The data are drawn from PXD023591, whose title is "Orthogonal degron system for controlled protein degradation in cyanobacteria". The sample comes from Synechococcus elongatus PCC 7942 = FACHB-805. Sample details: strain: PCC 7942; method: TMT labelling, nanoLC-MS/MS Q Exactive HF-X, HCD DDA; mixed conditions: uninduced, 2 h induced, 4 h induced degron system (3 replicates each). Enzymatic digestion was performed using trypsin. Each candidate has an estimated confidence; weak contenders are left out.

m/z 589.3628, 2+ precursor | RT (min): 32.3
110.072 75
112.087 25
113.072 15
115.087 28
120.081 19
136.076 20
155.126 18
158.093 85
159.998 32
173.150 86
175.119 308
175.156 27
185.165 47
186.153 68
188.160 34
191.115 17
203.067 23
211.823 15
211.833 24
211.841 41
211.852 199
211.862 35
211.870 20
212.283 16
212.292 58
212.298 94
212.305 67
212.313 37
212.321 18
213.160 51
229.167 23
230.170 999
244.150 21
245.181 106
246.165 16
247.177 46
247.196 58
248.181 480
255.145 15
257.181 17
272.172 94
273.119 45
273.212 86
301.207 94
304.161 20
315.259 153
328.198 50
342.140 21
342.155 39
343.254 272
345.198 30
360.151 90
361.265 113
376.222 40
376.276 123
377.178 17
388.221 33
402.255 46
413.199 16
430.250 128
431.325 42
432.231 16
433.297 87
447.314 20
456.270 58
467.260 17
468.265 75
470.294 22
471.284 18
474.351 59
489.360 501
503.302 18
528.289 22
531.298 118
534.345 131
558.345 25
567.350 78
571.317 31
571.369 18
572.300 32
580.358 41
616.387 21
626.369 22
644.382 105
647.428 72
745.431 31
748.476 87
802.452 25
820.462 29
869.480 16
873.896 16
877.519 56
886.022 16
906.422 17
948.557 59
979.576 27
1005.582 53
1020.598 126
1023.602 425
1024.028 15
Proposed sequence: (tmt)-AETLTGK(tmt)
P(correct): 99%
Modifications: a TMT 6/10/11-plex tag on the N-terminus and a TMT 6/10/11-plex tag on K7
Calculated mass: 1176.7120 Da
Error: -0.8 ppm
Share of listed intensity explained: 30%
Backbone bonds with an ion: 6 of 6
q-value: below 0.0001
Observed mass: 1176.711 Da
Ion assignments: 376.28 y1+; 433.30 y2+; 534.35 y3+; 647.43 y4+; 748.48 y5+; 877.52 y6+; 301.21 b1+; 430.25 b2+; 531.30 b3+; 644.38 b4+; 745.43 b5+; 802.45 b6+; 626.37 b4-H2O+; 273.21 a1+; 402.26 a2+; 503.30 a3+; 616.39 a4+; 580.36 parent-H2O++; 230.17 cleaved tag